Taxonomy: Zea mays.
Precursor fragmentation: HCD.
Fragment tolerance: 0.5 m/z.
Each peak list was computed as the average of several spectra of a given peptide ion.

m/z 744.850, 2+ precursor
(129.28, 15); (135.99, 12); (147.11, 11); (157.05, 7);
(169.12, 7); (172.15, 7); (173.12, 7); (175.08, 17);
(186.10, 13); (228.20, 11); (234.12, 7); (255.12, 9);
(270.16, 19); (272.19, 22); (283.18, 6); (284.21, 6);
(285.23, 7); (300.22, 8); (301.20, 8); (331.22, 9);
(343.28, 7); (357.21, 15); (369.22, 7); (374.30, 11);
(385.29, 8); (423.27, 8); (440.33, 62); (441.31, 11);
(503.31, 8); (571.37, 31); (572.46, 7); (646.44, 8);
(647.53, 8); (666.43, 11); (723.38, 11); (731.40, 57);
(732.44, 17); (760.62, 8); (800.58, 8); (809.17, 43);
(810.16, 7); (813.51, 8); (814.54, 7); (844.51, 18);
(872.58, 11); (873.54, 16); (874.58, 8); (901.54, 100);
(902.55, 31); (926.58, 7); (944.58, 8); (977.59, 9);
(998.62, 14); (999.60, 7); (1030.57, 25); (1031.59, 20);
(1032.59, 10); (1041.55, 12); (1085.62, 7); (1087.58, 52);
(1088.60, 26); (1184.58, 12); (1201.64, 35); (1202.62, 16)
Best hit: SSLNGEGLC(+57.02)MPAPR
Estimated confidence: 99%
Other candidates: none close
Elemental formula: C60H101N19O21S2
Calculated mass: 1487.6861 Da
Share of listed intensity explained: 61%
Backbone bonds with an ion: 10 of 13
Order not fixed by the main ion series: S1-L3, P13-R14
Peaks accounted for: 147.11 [a2], 157.05 [b2-H2O], 175.08 [b2 or y1], 255.12 [y2-NH3], 270.16 [b3-H2O], 272.19 [y2], 343.28 [y3], 374.30 [a4], 385.29 [b4-NH3], 440.33 [y4], 571.37 [y5], 572.46 [y5 iso1], 731.40 [y6], 732.44 [y6 iso1], 844.51 [y7], 901.54 [y8], 902.55 [y8 iso1], 1030.57 [y9], 1031.59 [y9 iso1], 1087.58 [y10], 1088.60 [y10 iso1], 1184.58 [y11-NH3], 1201.64 [y11], 1202.62 [y11 iso1]